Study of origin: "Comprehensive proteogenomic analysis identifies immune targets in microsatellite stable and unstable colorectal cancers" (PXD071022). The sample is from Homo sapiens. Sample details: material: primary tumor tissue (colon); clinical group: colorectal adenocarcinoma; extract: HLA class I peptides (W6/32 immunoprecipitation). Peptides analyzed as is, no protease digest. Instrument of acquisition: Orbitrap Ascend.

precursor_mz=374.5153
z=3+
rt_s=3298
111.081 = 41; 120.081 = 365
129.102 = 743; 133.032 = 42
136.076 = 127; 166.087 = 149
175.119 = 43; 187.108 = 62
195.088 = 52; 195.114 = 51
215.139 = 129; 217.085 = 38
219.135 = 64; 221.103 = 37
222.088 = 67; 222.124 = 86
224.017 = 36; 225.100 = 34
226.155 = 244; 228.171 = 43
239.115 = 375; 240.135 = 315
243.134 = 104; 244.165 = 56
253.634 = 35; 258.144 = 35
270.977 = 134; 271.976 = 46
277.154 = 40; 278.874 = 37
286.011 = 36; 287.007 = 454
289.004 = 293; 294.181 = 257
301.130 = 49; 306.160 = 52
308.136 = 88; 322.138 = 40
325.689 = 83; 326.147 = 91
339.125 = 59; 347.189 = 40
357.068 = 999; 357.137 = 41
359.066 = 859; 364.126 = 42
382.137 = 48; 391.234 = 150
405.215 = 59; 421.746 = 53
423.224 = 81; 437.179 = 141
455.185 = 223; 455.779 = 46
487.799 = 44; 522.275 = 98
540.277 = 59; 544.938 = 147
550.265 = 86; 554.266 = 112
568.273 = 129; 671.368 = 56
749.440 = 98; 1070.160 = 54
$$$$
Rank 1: THSELMEKF
Confidence: 99%
Other candidates: nothing close
Modified residues: none
Formula: C49H76N12O16S
Theoretical neutral mass: 1120.5223 Da
Mass error: +1.6 ppm
Source protein: BCL-6 corepressor (BCOR, Q6W2J9)
Position in protein: 1570-1578
Organism: Homo sapiens
Precursor neutral mass: 1120.524 Da
Order not shown by the fragments: T1-H2
Fragment assignments:
ion	m/z
y1 +F	166.087
y2 +K	294.181
y3 +E	423.224
y4 +M	554.266
b2 +TH	239.115
b3 +S	326.147
b4 +E	455.185
b5 +L	568.273
y2-NH3	277.154
y3-H2O	405.215
b2-H2O	221.103
b3-H2O	308.136
b4-H2O	437.179
b5-H2O	550.265
a5	540.277
imm(F)	120.081